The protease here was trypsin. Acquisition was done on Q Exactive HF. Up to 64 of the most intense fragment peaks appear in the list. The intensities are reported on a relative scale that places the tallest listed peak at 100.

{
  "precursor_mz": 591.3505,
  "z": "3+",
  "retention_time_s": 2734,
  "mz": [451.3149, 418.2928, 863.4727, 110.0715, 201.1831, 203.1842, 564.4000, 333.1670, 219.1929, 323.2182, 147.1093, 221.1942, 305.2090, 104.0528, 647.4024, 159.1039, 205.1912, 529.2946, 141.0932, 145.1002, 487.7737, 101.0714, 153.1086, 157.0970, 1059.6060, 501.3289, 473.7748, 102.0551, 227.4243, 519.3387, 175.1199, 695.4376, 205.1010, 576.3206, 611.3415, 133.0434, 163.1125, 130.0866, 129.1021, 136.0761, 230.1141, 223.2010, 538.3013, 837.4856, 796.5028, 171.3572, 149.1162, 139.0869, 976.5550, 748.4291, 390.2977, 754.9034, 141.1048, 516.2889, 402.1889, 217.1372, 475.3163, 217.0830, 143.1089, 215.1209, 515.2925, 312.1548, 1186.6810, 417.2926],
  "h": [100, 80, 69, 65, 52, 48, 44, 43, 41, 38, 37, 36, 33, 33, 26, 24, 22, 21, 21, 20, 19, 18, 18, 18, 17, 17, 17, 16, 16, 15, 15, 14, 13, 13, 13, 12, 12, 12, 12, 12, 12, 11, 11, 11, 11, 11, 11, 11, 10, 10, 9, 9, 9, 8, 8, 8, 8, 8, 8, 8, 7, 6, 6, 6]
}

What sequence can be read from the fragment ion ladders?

Precursor (3+) at m/z 591.3505: neutral mass 1771.030 Da.

y ladder, read from the C-terminal end, beginning with water plus a proton (19.018):
y1 451.3149: +432.2971 = K(+304.21)
y2 564.4000: +113.0851 = L/I
y3 695.4376: +131.0376 = M
Whole peptide (MH+) minus the last y ion: 1076.60 = an unresolved gap

b ladder, read from the N-terminal end, beginning with a proton (1.007):
b1 418.2928: +417.2855 = L/I with the terminal +304.21
b2 519.3387: +101.0459 = T
b3 647.4024: +128.0637 = Q
b5 863.4727: +216.0703 = a gap (could be D + T, or E + S, in either order)
b6 976.5550: +113.0823 = L/I

b 976.5550 plus y 695.4376 differs from the neutral mass plus two protons by 101.05 = T

Partial sequence: (+304.21)-LTQ<216.0703>LTMLK(+304.21). Any L could be I.

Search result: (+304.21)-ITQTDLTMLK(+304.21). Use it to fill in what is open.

The gap of 216.0703 is TD, calculated 216.075.
The peptide's calculated mass is 1771.037 Da.

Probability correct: 99%
What each peak is:
ion	m/z
y1	451.3149
b1	418.2928
b5	863.4727
y2	564.4000
cleaved tag	305.2090
immonium M	104.0528
b3	647.4024
immonium Q	101.0714
b7-H2O	1059.6060
b2-H2O	501.3289
b2	519.3387
y3	695.4376
b6	976.5550
a1	390.2977